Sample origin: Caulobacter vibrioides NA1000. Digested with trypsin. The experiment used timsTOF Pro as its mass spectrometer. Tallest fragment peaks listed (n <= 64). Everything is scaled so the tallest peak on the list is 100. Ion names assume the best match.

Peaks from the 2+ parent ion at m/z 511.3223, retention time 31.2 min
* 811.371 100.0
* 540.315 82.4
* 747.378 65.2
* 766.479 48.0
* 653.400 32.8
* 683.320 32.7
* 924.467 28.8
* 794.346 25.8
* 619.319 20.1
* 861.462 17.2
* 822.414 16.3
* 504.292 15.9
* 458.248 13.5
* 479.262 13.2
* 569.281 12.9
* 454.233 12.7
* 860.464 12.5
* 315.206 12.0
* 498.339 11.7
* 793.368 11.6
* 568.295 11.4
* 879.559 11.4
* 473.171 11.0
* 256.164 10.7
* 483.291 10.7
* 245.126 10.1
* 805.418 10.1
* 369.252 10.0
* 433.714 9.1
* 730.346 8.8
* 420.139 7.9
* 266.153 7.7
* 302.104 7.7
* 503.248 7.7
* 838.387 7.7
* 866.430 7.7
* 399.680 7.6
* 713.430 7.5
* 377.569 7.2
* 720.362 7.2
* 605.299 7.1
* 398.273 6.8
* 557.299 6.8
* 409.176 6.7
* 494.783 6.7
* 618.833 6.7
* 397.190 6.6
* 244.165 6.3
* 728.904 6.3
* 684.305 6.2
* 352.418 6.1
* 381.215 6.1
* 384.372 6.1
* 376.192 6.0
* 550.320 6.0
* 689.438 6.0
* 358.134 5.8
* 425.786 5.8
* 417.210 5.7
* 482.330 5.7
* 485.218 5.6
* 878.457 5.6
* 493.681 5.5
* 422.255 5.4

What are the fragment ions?
y3 +PAK = 315.206, y5 +PA = 483.291, y6 +G = 540.315, y7 +I = 653.400, y8 +L = 766.479, y9 +I = 879.559, b3 +AAI = 256.164, b4 +L = 369.252, b5 +I = 482.330, b8-H2O = 689.438

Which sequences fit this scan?
AAILIGPAPAK
Reliability: firm

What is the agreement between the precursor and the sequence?
The computed m/z is 511.3239; the error is therefore -3.1 ppm.

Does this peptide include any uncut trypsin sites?
No missed sites.